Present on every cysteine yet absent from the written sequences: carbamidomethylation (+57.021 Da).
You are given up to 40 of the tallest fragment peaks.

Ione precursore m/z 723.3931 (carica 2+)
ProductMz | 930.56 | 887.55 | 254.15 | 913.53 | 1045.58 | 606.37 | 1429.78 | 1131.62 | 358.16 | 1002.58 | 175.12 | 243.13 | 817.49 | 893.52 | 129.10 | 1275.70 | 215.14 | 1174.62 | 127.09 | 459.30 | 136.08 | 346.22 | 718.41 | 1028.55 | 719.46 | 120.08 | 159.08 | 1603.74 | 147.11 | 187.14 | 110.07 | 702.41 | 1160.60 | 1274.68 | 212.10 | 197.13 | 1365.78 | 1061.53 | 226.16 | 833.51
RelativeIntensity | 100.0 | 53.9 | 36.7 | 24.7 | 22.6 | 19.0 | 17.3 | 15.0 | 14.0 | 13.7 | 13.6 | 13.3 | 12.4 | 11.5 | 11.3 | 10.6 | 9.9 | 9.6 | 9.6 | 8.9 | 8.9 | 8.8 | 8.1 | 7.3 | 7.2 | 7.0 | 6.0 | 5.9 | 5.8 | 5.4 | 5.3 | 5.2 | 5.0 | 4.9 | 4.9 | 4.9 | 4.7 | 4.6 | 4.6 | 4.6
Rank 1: GTLEDPNLFIK[+43.0058]R
Confidence: fairly high, 90%
Modifications: carbamylation on K11
Chemical formula: C64H104N18O20
Calculated monoisotopic mass: 1444.7674 Da
Share of listed intensity explained: 60%
Bond coverage: 10 of 11
Species: Enterobacter cloacae
Precursor neutral mass: 1444.772 Da
Stretches of unproven order: G1-T2
Ions assigned:
y1 +R 175.12
y2 +K[+43.0058] 346.22
y3 +I 459.30
y4 +F 606.37
y5 +L 719.46
y6 +N 833.51
y7 +P 930.56
y8 +D 1045.58
y9 +E 1174.62
b2 +GT 159.08
y7-17 913.53
y8-17 1028.55
b3-18 254.15
int. TL-28 187.14
int. TL-18 197.13
int. PN 212.10
int. TL 215.14
int. LE 243.13
int. LED 358.16
immonium F 120.08

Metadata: The material is from Enterobacter cloacae. The digesting enzyme was trypsin. MS/MS acquired on Q Exactive Plus. Fragments with a clear isotope pattern were recalculated as singly charged ions.